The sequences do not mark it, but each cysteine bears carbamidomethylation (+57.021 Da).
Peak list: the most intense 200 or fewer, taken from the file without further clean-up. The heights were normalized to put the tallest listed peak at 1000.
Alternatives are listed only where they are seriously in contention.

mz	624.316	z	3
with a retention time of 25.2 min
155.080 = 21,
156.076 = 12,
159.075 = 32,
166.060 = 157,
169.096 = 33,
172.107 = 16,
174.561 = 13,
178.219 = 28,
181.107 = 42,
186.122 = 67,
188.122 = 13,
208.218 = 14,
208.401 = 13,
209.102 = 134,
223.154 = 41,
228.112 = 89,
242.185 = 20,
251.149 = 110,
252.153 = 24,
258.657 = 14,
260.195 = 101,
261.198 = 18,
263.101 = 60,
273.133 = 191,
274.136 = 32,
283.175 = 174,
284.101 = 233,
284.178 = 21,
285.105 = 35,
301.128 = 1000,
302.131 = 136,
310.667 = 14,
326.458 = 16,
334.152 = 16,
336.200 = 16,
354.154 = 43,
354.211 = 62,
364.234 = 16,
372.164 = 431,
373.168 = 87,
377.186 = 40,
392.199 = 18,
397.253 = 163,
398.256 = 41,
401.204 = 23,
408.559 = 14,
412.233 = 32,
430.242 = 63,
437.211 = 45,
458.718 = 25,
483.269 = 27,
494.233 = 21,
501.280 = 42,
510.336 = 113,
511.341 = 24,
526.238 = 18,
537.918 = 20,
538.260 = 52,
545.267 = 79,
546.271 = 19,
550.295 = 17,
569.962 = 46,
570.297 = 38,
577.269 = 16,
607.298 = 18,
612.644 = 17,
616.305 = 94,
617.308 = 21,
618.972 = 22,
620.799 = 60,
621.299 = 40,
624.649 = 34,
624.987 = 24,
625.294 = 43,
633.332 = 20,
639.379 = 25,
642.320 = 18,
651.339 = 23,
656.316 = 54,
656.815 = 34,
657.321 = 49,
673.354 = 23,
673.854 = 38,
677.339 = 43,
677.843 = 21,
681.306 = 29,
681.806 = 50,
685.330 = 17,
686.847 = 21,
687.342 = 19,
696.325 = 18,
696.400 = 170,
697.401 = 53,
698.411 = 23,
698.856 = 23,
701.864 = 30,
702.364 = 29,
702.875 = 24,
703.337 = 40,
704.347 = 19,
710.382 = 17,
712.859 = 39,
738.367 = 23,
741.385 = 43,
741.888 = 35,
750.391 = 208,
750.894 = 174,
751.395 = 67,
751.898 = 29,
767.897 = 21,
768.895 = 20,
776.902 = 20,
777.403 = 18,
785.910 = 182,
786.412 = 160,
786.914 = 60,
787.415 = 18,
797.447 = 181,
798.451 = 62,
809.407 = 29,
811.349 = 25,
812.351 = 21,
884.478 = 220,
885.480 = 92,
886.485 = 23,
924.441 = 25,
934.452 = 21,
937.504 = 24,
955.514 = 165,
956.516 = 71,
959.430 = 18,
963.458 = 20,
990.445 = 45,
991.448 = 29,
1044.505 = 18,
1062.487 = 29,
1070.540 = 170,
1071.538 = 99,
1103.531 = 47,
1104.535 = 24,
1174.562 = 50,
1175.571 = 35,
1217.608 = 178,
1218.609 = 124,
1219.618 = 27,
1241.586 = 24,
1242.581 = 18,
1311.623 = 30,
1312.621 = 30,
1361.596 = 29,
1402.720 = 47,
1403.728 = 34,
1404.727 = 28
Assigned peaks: [(260.20, "y2"), (397.25, "y3"), (510.34, "y4"), (639.38, "y5"), (696.40, "y6"), (797.45, "y7"), (884.48, "y8"), (955.51, "y9"), (1070.54, "y10"), (1217.61, "y11"), (673.35, "y12²⁺"), (1402.72, "y13"), (701.86, "y13²⁺"), (750.39, "y14²⁺"), (785.91, "y15²⁺"), (569.96, "y16³⁺"), (301.13, "b2"), (372.16, "b3"), (526.24, "b5"), (401.20, "b7²⁺"), (458.72, "b8²⁺"), (494.23, "b9²⁺"), (1361.60, "b13"), (681.31, "b13²⁺"), (242.19, "y2-H2O"), (937.50, "y9-H2O"), (741.39, "y14-H2O²⁺"), (776.90, "y15-H2O²⁺"), (354.15, "b3-H2O"), (392.20, "b7-H2O²⁺"), (273.13, "a2"), (155.08, "int PG"), (159.08, "int AS"), (169.10, "int AP"), (181.11, "int HA-CO"), (186.12, "int GK"), (209.10, "int HA"), (223.15, "int IH-CO"), (251.15, "int IH"), (263.10, "int FD"), (283.18, "int PGK"), (354.21, "int APGK"), (364.23, "int IHL"), (430.24, "int PGKF"), (437.21, "int GEIH"), (545.27, "int PGKFD"), (616.31, "int PGKFDA"), (252.15, "int IH+i"), (261.20, "y2+i"), (274.14, "a2+i"), (284.18, "int PGK+i"), (302.13, "b2+i"), (373.17, "b3+i"), (398.26, "y3+i"), (511.34, "y4+i"), (546.27, "int PGKFD+i"), (570.30, "y16³⁺+i"), (617.31, "int PGKFDA+i"), (697.40, "y6+i"), (702.36, "y13²⁺+i"), (741.89, "y14-H2O²⁺+i"), (750.89, "y14²⁺+i"), (751.40, "y14²⁺+2i"), (751.90, "y14²⁺+3i"), (777.40, "y15-H2O²⁺+i"), (786.41, "y15²⁺+i"), (786.91, "y15²⁺+2i"), (787.42, "y15²⁺+3i"), (798.45, "y7+i"), (885.48, "y8+i"), (886.49, "y8+2i"), (956.52, "y9+i"), (1071.54, "y10+i"), (1218.61, "y11+i"), (1219.62, "y11+2i"), (1403.73, "y13+i"), (1404.73, "y13+2i")]
What it could be:
#1 YHAPGKFDASTGEIHLK, near certain
PTMs: none | Formula: C85H127N23O25 | Share of listed intensity explained: 73% | Cleavages seen: 15 of 16 | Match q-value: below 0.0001 | Protein match: 1-deoxy-D-xylulose-5-phosphate synthase (dxs, A5FJQ7) | Location: 262-278 | Species: Flavobacterium johnsoniae | Neutral mass: 1869.926 Da

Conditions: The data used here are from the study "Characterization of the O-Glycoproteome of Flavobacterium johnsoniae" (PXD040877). This one is from Flavobacterium johnsoniae UW101. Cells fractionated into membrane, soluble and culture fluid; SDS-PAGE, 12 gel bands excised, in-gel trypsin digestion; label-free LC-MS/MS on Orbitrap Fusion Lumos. Sample conditions: strain: UW101; material: soluble fraction; extract: SDS-PAGE gel bands, trypsin digest. Digestion was done with trypsin. Analysis was carried out on Orbitrap Fusion Lumos.